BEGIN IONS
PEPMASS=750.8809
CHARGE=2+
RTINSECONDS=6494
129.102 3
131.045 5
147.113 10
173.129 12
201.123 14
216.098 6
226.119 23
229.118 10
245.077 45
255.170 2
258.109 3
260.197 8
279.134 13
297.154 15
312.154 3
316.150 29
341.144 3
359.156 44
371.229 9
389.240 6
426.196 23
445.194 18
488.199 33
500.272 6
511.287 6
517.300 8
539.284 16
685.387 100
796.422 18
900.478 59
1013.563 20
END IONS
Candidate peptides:
  [Carbamyl]-SLDEISQPAQELK: 90%
PTMs: carbamylation on the N-terminus
Chemical formula: C63H105N17O25
Calculated mass: 1499.7468 Da
Matched intensity: 91%
Bond coverage: 9 of 12
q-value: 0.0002
Species: Homo sapiens
Residues whose order the peaks leave open: L2-D3, S6-Q7, P8-A9
Fragment ions:
- 685.39: y6
- 900.48: y8
- 245.08: internal-DE
- 359.16: b3
- 488.20: b4
- 226.12: b2-H2O
- 426.20: internal-PAQE
- 1013.56: y9
- 445.19: internal-DEIS
- 796.42: y7-NH3
- 539.28: internal-PAQEL
- 297.15: internal-QPA
- 201.12: internal-IS
- 173.13: internal-IS-CO
- 229.12: internal-LD
- 147.11: y1
- 371.23: y3-H2O
- 260.20: y2
- 517.30: y4
- 500.27: y4-NH3
- 389.24: y3
- 216.10: internal-SQ
- 131.05: b1
- 129.10: y1-H2O
- 258.11: internal-QE
- 341.14: b3-H2O

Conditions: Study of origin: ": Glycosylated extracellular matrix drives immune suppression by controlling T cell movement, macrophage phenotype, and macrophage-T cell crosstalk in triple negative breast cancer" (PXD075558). The sample was sourced from Homo sapiens. The proteins underwent trypsin digestion. Acquired on Q Exactive.